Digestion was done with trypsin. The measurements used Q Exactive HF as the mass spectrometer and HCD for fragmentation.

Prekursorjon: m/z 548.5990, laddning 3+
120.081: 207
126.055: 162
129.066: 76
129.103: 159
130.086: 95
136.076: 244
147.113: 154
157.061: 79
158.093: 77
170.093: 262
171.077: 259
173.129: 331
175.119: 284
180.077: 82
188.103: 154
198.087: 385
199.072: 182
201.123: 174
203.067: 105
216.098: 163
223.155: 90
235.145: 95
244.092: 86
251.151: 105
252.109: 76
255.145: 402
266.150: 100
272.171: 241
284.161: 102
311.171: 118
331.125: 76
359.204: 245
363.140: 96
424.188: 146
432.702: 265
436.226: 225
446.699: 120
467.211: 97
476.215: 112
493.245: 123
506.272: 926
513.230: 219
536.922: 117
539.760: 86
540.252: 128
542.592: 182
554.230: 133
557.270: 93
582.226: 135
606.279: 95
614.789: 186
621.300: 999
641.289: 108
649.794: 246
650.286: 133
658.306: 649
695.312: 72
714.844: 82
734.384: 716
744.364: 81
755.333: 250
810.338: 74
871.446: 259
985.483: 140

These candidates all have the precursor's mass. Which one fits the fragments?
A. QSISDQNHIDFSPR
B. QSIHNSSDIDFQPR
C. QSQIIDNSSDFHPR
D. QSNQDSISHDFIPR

Option: A; peptide: QSISDQNHIDFSPR. Totals of matched b and y ions: 15 for A, 5 for B, 4 for C and 6 for D.

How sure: confident, 99%
Ion assignments: 621.300 (y5+), 506.272 (y4+), 734.384 (y6+), 658.306 (y11++), 255.145 (y2-NH3+), 198.087 (b2-H2O+), 173.129 (SI-CO internal), 175.119 (y1+), 871.446 (y7+), 755.333 (b7-H2O+), 649.794 (y11-NH3++), 359.204 (y3+), 272.171 (y2+), 436.226 (y7++), 513.230 (b5-H2O+), 120.081 (imm F), 614.789 (y10++), 542.592 (precursor-H2O+++), 199.072 (b2-NH3+), 201.123 (SI internal), 216.098 (b2+), 188.103 (a2+), 985.483 (y8+), 493.245 (y8++), 446.699 (b8-H2O++), 311.171 (b3-H2O+), 641.289 (b6-H2O+), 203.067 (SD internal), 251.151 (HI internal), 606.279 (y10-NH3++), 557.270 (y9++), 223.155 (HI-CO internal), 244.092 (DQ internal), 714.844 (y12++), 158.093 (y1-NH3+), 252.109 (NH internal), 331.125 (SDQ internal)